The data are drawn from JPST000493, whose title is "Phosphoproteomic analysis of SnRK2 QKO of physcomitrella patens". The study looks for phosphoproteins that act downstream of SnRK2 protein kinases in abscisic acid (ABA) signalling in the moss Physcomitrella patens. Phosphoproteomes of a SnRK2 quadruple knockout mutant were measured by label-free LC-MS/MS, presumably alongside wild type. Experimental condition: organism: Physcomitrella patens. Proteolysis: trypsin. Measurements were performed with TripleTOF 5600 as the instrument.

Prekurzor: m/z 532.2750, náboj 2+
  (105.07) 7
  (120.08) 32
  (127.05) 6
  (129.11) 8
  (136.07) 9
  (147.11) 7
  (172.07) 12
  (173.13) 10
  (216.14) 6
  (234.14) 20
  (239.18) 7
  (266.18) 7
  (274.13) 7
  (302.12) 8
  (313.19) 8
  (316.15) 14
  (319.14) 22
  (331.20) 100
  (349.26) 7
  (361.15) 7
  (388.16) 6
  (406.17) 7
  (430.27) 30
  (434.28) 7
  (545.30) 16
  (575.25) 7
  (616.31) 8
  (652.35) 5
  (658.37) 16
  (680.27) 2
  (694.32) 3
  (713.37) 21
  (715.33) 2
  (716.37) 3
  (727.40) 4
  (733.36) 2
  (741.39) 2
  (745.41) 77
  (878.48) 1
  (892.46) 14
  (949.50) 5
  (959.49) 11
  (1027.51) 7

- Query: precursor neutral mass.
  Take the m/z, subtract 1.00728, multiply what remains by 2, and you get 1062.535 Da.

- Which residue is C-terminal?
  K, that is, lysine.

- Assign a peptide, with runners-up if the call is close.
  ANYVADVPSK
ID confidence: 99%

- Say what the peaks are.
  y1 +K (147.11), y2 +S (234.14), y3 +P (331.20), y4 +V (430.27), y5 +D (545.30), y8 +YVA (878.48), b7 (733.36), y3-H2O (313.19), b7-H2O (715.33)

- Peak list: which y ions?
  y1, y2, y3, y4, y5 and y8.

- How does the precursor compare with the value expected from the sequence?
  The deviation from the calculated m/z of 532.2746 is +0.8 ppm.

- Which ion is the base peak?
  The peak at m/z 331.20 comes from y3, that is, the last 3 residues (PSK), charge 1+.

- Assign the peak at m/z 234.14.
  The ion observed at m/z 234.14 is y2. It represents the last 2 residues (SK), charge 1+.